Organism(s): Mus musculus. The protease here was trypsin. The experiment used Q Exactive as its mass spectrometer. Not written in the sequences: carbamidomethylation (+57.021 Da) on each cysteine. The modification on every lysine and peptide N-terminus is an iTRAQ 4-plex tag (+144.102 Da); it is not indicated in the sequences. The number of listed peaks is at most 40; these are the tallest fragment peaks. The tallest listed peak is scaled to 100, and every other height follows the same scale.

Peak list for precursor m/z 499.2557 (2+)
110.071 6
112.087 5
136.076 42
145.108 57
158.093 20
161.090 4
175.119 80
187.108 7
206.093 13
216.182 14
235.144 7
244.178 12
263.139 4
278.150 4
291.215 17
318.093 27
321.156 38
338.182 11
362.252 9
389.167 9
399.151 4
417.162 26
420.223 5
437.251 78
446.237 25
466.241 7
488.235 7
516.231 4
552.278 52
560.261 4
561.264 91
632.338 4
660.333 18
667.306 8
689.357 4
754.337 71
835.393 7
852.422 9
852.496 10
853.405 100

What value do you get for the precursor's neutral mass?
Taking the proton mass 1.00728 off the m/z and then multiplying by 2 gives 996.497 Da.

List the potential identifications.
VSDDVYR (99%)

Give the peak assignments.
[(561.26, "b4"), (175.12, "y1"), (437.25, "y3"), (754.34, "y6"), (145.11, "whole tag"), (552.28, "y4"), (136.08, "Y immonium"), (321.16, "y2-NH3"), (318.09, "internal SDD"), (417.16, "internal SDDV"), (446.24, "b3"), (158.09, "y1-NH3"), (660.33, "b5"), (216.18, "a1"), (244.18, "b1"), (338.18, "y2"), (667.31, "y5"), (235.14, "internal VY-CO"), (112.09, "R-NH3 immonium"), (420.22, "y3-NH3"), (263.14, "internal VY"), (632.34, "a5")]